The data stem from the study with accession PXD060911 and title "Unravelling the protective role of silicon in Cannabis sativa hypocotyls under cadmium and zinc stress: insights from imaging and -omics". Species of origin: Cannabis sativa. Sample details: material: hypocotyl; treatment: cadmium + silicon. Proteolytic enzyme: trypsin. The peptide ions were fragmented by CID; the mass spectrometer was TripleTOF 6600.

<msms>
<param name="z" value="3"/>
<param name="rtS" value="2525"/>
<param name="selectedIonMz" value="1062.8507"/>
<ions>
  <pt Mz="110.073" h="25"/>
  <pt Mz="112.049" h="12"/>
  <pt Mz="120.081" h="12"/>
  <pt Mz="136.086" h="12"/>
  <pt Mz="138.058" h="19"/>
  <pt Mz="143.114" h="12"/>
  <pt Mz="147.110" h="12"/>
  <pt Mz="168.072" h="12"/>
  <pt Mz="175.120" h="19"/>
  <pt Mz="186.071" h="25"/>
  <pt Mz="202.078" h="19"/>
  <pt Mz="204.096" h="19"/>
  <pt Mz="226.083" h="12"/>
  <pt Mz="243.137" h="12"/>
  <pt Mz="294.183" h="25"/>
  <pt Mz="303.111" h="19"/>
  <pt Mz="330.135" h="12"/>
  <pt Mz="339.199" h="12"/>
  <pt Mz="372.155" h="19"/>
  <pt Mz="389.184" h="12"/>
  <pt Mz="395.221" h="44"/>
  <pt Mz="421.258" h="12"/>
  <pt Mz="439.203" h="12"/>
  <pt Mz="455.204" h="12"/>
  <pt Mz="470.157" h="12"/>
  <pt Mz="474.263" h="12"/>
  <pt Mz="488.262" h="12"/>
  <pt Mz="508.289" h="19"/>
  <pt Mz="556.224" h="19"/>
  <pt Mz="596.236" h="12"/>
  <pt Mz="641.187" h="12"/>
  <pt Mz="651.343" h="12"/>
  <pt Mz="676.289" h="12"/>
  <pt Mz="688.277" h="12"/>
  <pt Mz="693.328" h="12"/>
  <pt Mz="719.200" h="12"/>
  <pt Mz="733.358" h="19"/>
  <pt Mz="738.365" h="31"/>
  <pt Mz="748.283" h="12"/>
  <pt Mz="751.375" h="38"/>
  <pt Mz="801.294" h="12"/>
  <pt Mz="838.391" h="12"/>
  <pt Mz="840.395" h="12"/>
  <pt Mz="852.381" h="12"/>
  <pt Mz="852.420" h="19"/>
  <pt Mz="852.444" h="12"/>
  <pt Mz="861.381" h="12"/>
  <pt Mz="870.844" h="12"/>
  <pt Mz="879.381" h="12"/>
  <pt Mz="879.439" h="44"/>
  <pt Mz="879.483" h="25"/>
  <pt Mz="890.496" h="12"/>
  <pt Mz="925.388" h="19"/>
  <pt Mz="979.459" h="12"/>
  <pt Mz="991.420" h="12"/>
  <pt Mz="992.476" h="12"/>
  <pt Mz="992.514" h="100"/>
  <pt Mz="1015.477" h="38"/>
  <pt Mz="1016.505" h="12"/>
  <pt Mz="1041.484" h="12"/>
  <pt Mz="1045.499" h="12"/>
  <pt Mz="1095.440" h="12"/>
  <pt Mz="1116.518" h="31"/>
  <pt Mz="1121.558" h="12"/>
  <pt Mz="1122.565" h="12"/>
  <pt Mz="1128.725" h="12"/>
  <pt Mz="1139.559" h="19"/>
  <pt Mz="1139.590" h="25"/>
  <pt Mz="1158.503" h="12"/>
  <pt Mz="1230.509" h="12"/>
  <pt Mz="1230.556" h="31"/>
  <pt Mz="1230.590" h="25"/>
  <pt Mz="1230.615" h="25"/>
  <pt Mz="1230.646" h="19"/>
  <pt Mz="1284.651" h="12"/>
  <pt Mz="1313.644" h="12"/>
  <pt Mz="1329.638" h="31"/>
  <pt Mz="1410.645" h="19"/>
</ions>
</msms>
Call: GLLHSDQQLFSGGSTNSQVNTYNSNAATFK
Conf.: confident, 99%
Close rivals: n/a
Modified residues: none
Monoisotopic mass: 3185.5014 Da
Error: +9.1 ppm
Bond coverage: 15 of 29
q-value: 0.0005
Residues whose order the peaks leave open: G1-H4, D6-Q7, S11-Q18, N25-T28
Peak annotations:
110.073 → imm. H
120.081 → imm. F
147.110 → y1
294.183 → y2
421.258 → b4
508.289 → b5
651.343 → y6
733.358 → b7-18
738.365 → y7
751.375 → b7
852.420 → y8
879.439 → b8
992.514 → b9
1015.477 → y9
1116.518 → y10
1121.558 → b10-18
1122.565 → b10-17
1139.590 → b10
1230.590 → y11
1329.638 → y12
1410.645 → b14-17